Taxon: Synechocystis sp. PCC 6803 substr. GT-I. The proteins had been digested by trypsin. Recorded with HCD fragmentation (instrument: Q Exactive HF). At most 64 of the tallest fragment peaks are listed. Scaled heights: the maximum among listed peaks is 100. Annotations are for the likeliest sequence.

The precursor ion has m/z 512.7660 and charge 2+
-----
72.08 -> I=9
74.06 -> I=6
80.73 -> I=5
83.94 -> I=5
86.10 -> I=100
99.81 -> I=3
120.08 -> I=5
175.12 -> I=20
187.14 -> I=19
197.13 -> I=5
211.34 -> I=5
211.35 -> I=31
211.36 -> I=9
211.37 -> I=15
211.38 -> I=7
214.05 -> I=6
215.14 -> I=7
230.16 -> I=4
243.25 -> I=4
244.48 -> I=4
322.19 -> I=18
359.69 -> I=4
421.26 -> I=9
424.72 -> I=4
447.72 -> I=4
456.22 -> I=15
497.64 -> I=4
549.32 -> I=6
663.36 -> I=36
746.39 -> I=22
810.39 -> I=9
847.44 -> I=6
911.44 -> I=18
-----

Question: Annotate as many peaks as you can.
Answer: 175.12: y1 +R | 322.19: y2 +F | 421.26: y3 +V | 549.32: y4 +Q | 663.36: y5 +N | 810.39: y6 +M[Oxidation] | 911.44: y7 +T | 456.22: y7(2+) | 215.14: b2 +IT | 746.39: y6-CH4SO | 847.44: y7-CH4SO | 447.72: y7-NH3(2+) | 197.13: b2-H2O | 187.14: a2 | 72.08: immonium V | 74.06: immonium T | 86.10: immonium L/I | 120.08: immonium F

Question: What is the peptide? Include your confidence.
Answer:
  ITM[Oxidation]NQVFR - 99%